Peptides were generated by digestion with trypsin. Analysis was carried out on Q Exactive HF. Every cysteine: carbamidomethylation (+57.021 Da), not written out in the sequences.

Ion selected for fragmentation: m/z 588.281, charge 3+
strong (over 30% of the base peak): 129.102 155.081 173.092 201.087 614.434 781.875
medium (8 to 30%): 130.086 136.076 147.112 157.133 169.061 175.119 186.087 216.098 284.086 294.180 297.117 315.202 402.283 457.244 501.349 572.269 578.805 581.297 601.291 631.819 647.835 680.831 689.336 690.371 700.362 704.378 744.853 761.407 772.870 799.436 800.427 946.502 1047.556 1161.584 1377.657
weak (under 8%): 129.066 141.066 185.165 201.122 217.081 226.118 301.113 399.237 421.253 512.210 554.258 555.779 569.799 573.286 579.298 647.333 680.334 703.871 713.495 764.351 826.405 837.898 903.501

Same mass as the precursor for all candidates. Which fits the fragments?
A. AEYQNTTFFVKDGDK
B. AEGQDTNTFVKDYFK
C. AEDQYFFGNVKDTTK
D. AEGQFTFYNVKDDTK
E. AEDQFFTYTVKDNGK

Candidate B. Number of matched b and y ions: 4 for A, 15 for B, 4 for C, 5 for D and 4 for E.

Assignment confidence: secure, 99%
Marked peaks: 129.102 is y1-H2O, 130.086 is y1-NH3, 136.076 is Y immonium, 147.112 is y1, 173.092 is a2, 186.087 is internal GQ, 201.087 is b2, 216.098 is internal TN, 217.081 is internal DT, 294.180 is y2, 301.113 is internal GQD, 457.244 is y3, 554.258 is y4-H2O, 572.269 is y4, 581.297 is y9^2, 631.819 is y10^2, 680.334 is y11-H2O^2, 680.831 is y11-NH3^2, 689.336 is y11^2, 700.362 is y5, 744.853 is y12-NH3^2, 772.870 is y13-H2O^2, 781.875 is y13^2, 799.436 is y6, 837.898 is y14-NH3^2, 946.502 is y7, 1047.556 is y8, 1161.584 is y9, 1377.657 is y11